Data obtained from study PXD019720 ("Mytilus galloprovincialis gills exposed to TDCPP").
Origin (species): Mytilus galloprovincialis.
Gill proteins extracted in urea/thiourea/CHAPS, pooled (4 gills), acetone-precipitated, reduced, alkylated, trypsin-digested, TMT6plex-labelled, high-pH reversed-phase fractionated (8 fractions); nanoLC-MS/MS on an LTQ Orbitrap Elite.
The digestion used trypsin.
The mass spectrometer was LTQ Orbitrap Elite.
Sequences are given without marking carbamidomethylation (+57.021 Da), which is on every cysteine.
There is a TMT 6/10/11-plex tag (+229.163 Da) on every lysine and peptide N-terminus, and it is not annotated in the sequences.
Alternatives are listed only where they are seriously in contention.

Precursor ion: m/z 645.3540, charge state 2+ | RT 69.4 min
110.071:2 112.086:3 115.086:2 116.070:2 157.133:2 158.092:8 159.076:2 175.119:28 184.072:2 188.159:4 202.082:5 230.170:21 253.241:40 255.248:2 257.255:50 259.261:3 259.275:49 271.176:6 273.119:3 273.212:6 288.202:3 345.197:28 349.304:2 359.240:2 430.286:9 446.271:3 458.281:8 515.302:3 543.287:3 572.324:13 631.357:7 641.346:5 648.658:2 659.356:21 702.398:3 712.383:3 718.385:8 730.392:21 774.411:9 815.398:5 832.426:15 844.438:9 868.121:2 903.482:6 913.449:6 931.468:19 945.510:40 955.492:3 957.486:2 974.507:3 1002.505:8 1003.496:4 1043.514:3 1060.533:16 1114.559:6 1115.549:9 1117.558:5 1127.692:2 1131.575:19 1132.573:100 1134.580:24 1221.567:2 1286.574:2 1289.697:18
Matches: {"DINSANSALR": "99%"}
Monoisotopic mass: 1288.6938 Da
Error: -0.3 ppm
Share of listed intensity explained: 45%
Cleavages seen: 9 of 9
Protein match: U1 small nuclear ribonucleoprotein A (MGAL_10B086319, A0A8B6CJM7)
Residues: 58-67
Species: Mytilus galloprovincialis
Measured neutral mass: 1288.693 Da
What each peak is:
ion	m/z
y1	175.12
y2	288.20
y3	359.24
y4	446.27
y6	631.36
y7	718.39
y8	832.43
y9	945.51
b1	345.20
b2	458.28
b3	572.32
b4	659.36
b5	730.39
b6	844.44
b7	931.47
b8	1002.51
y1-NH3	158.09
y2-NH3	271.18
y5-NH3	543.29
y8-NH3	815.40
b4-H2O	641.35
b5-H2O	712.38
b7-H2O	913.45
a2	430.29
a5	702.40
a8	974.51
precursor	1289.70
internal NSA	273.12
Imm-R-NH3	112.09
intact tag	230.17